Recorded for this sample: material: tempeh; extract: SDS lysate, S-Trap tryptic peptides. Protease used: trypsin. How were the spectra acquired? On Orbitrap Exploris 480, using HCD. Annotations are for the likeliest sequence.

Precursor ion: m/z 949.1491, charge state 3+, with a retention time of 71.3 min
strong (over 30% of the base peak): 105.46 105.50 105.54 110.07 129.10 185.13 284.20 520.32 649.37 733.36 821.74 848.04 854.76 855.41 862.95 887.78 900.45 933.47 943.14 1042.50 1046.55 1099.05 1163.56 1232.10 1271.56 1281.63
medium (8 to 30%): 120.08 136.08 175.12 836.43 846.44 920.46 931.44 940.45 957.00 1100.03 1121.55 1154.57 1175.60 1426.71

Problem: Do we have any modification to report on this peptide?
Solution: No modifications to list.

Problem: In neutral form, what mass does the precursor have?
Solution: Taking the proton mass 1.00728 off the m/z and then multiplying by 3 gives 2844.425 Da.

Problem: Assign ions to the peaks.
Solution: 175.12 -> y1 +R, 733.36 -> y8, 846.44 -> y9 +L, 933.47 -> y10 +S, 1046.55 -> y11 +L, 1175.60 -> y12 +E, 1426.71 -> y15 +GGH, 862.95 -> y18++ +LGK, 920.46 -> y19++ +D, 1042.50 -> y21++ +ED, 1099.05 -> y22++ +L, 1163.56 -> y23++ +E, 1232.10 -> y24++ +H, 1281.63 -> y25++ +V, 854.76 -> y25+++, 887.78 -> y26+++ +V, 185.13 -> b2 +AL, 284.20 -> b3 +V, 520.32 -> b5 +VH, 649.37 -> b6 +E, 1121.55 -> b10, 900.45 -> b17++, 957.00 -> b18++ +L, 1154.57 -> y23-H2O++, 943.14 -> parent-H2O+++, 110.07 -> Imm-H

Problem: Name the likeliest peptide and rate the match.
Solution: ALVVHELEDDLGKGGHELSLTTGNAGGR
Estimated confidence: almost certain